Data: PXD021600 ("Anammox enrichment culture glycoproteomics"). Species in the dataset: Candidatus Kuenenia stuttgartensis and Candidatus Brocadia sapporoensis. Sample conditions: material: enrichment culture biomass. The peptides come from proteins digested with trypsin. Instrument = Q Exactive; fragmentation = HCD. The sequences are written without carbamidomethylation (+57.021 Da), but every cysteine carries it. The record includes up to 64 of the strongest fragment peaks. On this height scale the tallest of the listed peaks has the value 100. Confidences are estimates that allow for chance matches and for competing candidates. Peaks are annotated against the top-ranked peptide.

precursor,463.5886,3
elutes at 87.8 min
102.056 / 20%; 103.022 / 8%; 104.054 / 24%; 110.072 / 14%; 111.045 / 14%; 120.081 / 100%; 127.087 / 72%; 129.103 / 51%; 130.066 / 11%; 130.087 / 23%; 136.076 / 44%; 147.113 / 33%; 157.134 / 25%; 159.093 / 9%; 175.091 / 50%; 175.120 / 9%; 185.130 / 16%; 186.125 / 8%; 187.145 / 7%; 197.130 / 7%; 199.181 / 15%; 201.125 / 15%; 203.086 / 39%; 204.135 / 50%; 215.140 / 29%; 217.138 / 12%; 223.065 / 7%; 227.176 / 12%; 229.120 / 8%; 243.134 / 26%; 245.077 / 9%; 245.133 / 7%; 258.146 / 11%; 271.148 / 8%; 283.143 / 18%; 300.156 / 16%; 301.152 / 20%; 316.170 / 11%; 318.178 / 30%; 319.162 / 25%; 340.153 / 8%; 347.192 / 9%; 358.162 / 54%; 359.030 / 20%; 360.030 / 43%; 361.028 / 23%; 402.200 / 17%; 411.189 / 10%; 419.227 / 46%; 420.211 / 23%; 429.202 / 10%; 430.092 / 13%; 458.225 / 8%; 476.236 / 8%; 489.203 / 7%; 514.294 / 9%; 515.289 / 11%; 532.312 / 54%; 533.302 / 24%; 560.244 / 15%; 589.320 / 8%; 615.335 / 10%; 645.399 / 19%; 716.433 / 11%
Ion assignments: 147.113 is y1 +K, 204.135 is y2 +G, 318.178 is y3 +N, 419.227 is y4 +T, 532.312 is y5 +L, 645.399 is y6 +I, 716.433 is y7 +A, 203.086 is b2 +AM, 316.170 is b3 +L, 560.244 is b5 +ED, 129.103 is y1-18, 130.087 is y1-17, 186.125 is y2-18, 301.152 is y3-17, 402.200 is y4-17, 515.289 is y5-17, 258.146 is y5-17^2, 175.091 is a2, 300.156 is int DIA, 340.153 is int LED-18, 358.162 is int LED, 429.202 is int EDIA, 489.203 is int MLED, 102.056 is immonium E, 104.054 is immonium M
Assignment: AMLEDIAILTNGK
How sure: 99%
Mods: none
Precursor mass error: +4.2 ppm
Matched intensity: 46%
Source protein: Chaperonin GroEL (groEL, Q1PY41)
Protein's organism: Kuenenia stuttgartiensis
Precursor neutral mass: 1387.744 Da
Order not shown by the fragments: A1-M2, E4-D5